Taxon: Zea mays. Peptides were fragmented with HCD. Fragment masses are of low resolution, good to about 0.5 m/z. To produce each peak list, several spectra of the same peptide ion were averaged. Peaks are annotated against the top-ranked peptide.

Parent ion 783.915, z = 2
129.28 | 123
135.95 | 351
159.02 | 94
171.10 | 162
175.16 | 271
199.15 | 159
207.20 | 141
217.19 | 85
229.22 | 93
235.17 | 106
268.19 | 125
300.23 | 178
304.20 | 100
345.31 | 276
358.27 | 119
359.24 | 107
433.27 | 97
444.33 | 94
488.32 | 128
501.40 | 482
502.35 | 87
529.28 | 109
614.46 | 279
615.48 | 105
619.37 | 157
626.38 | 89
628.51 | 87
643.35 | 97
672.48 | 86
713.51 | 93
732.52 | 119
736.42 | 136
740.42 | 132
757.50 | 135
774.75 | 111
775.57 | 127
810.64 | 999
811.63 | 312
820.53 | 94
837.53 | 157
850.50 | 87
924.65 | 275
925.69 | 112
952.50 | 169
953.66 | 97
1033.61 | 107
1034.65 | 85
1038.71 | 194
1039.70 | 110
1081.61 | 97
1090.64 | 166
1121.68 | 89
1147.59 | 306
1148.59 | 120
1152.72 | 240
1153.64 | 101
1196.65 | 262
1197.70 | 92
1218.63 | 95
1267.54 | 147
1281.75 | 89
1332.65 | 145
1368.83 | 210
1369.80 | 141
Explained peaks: {"175.16": "y1 +R", "345.31": "y3 +GL", "444.33": "y4 +V", "501.40": "y5 +G", "614.46": "y6 +L", "713.51": "y7 +V", "810.64": "y8 +P", "924.65": "y9 +N", "1038.71": "y10 +N", "1152.72": "y11 +N", "1281.75": "y12 +E", "1368.83": "y13 +S", "199.15": "b2 +PT", "529.28": "b5 +SEN", "643.35": "b6 +N", "757.50": "b7 +N", "268.19": "b3-H2O", "626.38": "b6-NH3", "740.42": "b7-NH3", "171.10": "a2", "502.35": "y5 isotope", "615.48": "y6 isotope", "811.63": "y8 isotope", "925.69": "y9 isotope", "1039.70": "y10 isotope", "1153.64": "y11 isotope", "1369.80": "y13 isotope"}
Peptide call: PTSENNNPVLGVGLR
Confidence: 99%
Mods: none
Calculated mass: 1565.8162 Da